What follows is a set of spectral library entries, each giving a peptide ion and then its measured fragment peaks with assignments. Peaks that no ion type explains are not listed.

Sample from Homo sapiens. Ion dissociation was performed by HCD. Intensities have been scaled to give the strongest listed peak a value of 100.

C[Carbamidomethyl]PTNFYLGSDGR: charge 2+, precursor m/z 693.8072
m/z 120.081 intensiteit 16 imm(F)
m/z 133.043 intensiteit 27 a1
m/z 136.076 intensiteit 16 imm(Y)
m/z 158.092 intensiteit 13 y1-NH3
m/z 171.113 intensiteit 13 internal LG
m/z 175.119 intensiteit 24 y1
m/z 199.108 intensiteit 12 internal PT
m/z 216.098 intensiteit 18 internal TN
m/z 230.096 intensiteit 13 a2
m/z 232.140 intensiteit 100 y2
m/z 258.091 intensiteit 22 b2
m/z 295.141 intensiteit 9 internal PTN-H2O
m/z 313.153 intensiteit 9 internal PTN
m/z 341.126 intensiteit 9 b3-H2O
m/z 359.138 intensiteit 24 b3
m/z 456.152 intensiteit 11 b4-NH3
m/z 603.221 intensiteit 8 b5-NH3
m/z 604.306 intensiteit 49 y6
m/z 767.368 intensiteit 57 y7
m/z 914.437 intensiteit 33 y8
m/z 1028.480 intensiteit 28 y9
m/z 1129.534 intensiteit 19 y10
Confidence in the match: 0.99

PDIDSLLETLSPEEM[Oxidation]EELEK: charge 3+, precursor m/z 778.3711
m/z 102.055 intensiteit 16 imm(E)
m/z 129.102 intensiteit 14 y1-H2O
m/z 147.113 intensiteit 25 y1
m/z 185.092 intensiteit 15 a2
m/z 187.144 intensiteit 11 internal TL-CO
m/z 195.077 intensiteit 12 b2-H2O
m/z 199.108 intensiteit 11 internal PE-CO
m/z 201.123 intensiteit 11 internal SL
m/z 213.087 intensiteit 40 b2
m/z 215.139 intensiteit 12 internal TL
m/z 227.103 intensiteit 20 internal PE
m/z 243.134 intensiteit 11 internal LE
m/z 326.171 intensiteit 33 b3
m/z 441.198 intensiteit 44 b4
m/z 528.230 intensiteit 11 b5
m/z 543.253 intensiteit 12 y9-CH4SO^2
m/z 575.252 intensiteit 100 y9^2
m/z 613.319 intensiteit 13 a6
m/z 618.768 intensiteit 34 y10^2
m/z 623.302 intensiteit 26 b6-H2O
m/z 641.313 intensiteit 37 b6
m/z 754.398 intensiteit 31 b7
m/z 883.441 intensiteit 22 b8
m/z 923.403 intensiteit 15 y7
m/z 966.478 intensiteit 39 b9-H2O
m/z 984.487 intensiteit 18 b9
m/z 1052.437 intensiteit 10 y8
m/z 1085.500 intensiteit 36 y9-CH4SO
m/z 1149.497 intensiteit 81 y9
m/z 1172.533 intensiteit 17 y10-CH4SO
m/z 1236.529 intensiteit 39 y10
Confidence in the match: 0.99

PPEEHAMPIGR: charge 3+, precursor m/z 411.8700
m/z 110.072 intensiteit 18 imm(H)
m/z 175.120 intensiteit 18 y1
m/z 183.150 intensiteit 18 internal PI-CO
m/z 199.109 intensiteit 7 internal PE-CO
m/z 211.144 intensiteit 7 internal PI
m/z 221.643 intensiteit 20 y4^2
m/z 227.103 intensiteit 8 internal PE
m/z 232.141 intensiteit 15 y2
m/z 295.633 intensiteit 67 b5^2
m/z 324.156 intensiteit 5 b3
m/z 331.152 intensiteit 24 b6^2
m/z 345.226 intensiteit 17 y3
m/z 356.146 intensiteit 9 internal PEE
m/z 391.212 intensiteit 9 y7^2
m/z 424.269 intensiteit 8 y4-H2O
m/z 425.254 intensiteit 9 y4-NH3
m/z 442.279 intensiteit 100 y4
m/z 453.200 intensiteit 17 b4
m/z 493.206 intensiteit 7 internal PEEH
m/z 562.264 intensiteit 5 a5
m/z 568.784 intensiteit 10 y10^2
m/z 573.319 intensiteit 29 y5
m/z 590.259 intensiteit 36 b5
m/z 633.304 intensiteit 7 a6
m/z 644.358 intensiteit 29 y6
m/z 661.295 intensiteit 19 b6
m/z 781.412 intensiteit 8 y7
Confidence in the match: 0.90

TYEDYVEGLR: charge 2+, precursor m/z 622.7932
m/z 102.056 intensiteit 11 imm(E)
m/z 112.087 intensiteit 4 imm(R-NH3)
m/z 136.076 intensiteit 56 imm(Y)
m/z 158.092 intensiteit 5 y1-NH3
m/z 175.119 intensiteit 27 y1
m/z 201.123 intensiteit 5 internal VE-CO
m/z 229.117 intensiteit 4 internal VE
m/z 237.123 intensiteit 100 a2
m/z 265.118 intensiteit 18 b2
m/z 293.112 intensiteit 4 internal YE
m/z 345.224 intensiteit 15 y3
m/z 408.140 intensiteit 5 internal YED
m/z 457.242 intensiteit 3 y4-NH3
m/z 474.267 intensiteit 10 y4
m/z 573.335 intensiteit 11 y5
m/z 736.400 intensiteit 21 y6
m/z 851.426 intensiteit 20 y7
m/z 962.463 intensiteit 6 y8-H2O
m/z 980.472 intensiteit 37 y8
Confidence in the match: 0.99

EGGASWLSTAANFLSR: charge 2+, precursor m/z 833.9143
m/z 102.055 intensiteit 22 a1
m/z 120.081 intensiteit 52 imm(F)
m/z 159.092 intensiteit 30 imm(W)
m/z 175.120 intensiteit 22 y1
m/z 216.098 intensiteit 25 a3
m/z 244.093 intensiteit 13 b3
m/z 274.121 intensiteit 17 internal SW
m/z 297.119 intensiteit 12 b4-H2O
m/z 384.151 intensiteit 28 b5-H2O
m/z 636.346 intensiteit 11 y5
m/z 778.423 intensiteit 27 y7
m/z 879.469 intensiteit 31 y8
m/z 949.471 intensiteit 14 y9-NH3
m/z 966.500 intensiteit 100 y9
m/z 1079.585 intensiteit 53 y10
m/z 1265.658 intensiteit 15 y11
m/z 1266.657 intensiteit 16 y11 iso1
Confidence in the match: 0.99